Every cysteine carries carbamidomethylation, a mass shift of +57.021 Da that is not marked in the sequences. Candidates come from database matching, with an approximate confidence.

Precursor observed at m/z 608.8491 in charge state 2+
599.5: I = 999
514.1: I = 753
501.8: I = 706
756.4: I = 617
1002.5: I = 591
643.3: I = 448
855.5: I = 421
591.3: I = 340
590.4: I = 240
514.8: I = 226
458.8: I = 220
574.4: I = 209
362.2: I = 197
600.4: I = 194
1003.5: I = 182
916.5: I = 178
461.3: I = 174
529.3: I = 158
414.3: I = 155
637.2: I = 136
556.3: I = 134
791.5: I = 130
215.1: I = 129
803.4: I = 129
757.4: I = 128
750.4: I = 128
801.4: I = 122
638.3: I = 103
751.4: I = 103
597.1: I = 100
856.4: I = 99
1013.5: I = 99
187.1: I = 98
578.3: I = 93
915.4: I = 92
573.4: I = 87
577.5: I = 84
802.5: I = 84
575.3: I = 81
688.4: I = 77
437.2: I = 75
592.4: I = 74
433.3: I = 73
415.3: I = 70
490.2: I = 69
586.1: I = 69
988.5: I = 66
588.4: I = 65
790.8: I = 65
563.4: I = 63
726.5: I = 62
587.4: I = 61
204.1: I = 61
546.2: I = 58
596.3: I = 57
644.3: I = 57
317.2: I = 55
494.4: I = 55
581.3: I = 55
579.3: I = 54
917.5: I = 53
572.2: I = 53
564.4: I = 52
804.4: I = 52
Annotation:
- 204.1: y2
- 317.2: y3
- 414.3: y4
- 529.3: y5
- 643.3: y6
- 756.4: y7
- 855.5: y8
- 1002.5: y9
- 501.8: y9^2
- 215.1: b2
- 362.2: b3
- 461.3: b4
- 574.4: b5
- 688.4: b6
- 803.4: b7
- 1013.5: b9
- 556.3: b5-18
- 433.3: a4
- 187.1: a2 or y2-17
- 599.5: precursor-18^2
- 575.3: b5 isotope
- 644.3: y6 isotope
- 757.4: y7 isotope
- 804.4: b7 isotope
- 856.4: y8 isotope
- 1003.5: y9 isotope
Candidate: TLFVLNDPIGK
Chance of being right: 0.99
Runners-up: none
Modifications: none | Chemical formula: C57H93N13O16 | Theoretical neutral mass: 1215.6863 Da | Precursor error: -2.2 ppm | Bond coverage: 8 of 10 | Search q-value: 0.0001 | Neutral mass: 1215.684 Da | Residues the ladder does not order: T1-L2, G10-K11

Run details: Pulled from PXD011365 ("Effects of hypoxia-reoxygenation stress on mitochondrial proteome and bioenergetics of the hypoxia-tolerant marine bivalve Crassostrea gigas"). The sample material stems from Magallana gigas. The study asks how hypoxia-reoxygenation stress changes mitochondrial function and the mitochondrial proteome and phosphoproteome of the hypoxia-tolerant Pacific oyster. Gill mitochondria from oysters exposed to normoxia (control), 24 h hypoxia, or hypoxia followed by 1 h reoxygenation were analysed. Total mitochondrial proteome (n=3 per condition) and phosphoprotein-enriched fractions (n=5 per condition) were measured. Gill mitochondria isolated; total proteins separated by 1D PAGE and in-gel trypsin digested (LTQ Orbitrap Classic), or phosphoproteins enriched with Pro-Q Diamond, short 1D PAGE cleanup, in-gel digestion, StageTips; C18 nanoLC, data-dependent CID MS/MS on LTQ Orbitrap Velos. The digestion used trypsin. MS2 resolution: low (0.5 m/z tolerance).